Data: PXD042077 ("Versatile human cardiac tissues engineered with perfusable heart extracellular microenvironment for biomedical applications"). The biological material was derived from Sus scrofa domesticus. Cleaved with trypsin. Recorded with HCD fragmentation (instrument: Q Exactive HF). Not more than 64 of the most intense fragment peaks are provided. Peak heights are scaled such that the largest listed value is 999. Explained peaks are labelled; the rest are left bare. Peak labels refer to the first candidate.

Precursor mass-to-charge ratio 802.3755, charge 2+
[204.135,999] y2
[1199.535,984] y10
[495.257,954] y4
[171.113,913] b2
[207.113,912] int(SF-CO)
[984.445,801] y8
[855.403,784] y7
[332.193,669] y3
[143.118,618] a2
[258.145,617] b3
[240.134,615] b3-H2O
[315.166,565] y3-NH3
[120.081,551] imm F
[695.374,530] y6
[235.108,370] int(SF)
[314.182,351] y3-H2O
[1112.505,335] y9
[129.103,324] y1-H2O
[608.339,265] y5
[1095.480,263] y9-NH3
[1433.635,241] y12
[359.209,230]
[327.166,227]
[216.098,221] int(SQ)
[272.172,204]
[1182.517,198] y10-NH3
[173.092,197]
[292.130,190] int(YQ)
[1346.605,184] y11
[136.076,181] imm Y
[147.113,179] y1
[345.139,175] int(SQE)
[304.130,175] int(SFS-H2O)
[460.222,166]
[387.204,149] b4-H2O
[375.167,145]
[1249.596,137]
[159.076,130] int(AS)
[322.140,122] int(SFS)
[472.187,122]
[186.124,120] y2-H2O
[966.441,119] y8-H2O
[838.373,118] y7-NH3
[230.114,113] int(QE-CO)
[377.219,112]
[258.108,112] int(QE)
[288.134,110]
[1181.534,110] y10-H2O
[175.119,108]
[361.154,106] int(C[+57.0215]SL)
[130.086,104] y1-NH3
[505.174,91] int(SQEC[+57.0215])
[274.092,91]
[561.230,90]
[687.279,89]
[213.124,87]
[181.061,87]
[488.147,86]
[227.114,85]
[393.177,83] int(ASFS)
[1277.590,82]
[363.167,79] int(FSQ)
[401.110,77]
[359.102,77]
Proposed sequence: VASFSQEC[+57.0215]SLYQGK
ID confidence: confident
Mods: carbamidomethylation on C8
Formula: C69H106N18O24S
Error: +1.0 ppm
Bonds covered: 12 of 13
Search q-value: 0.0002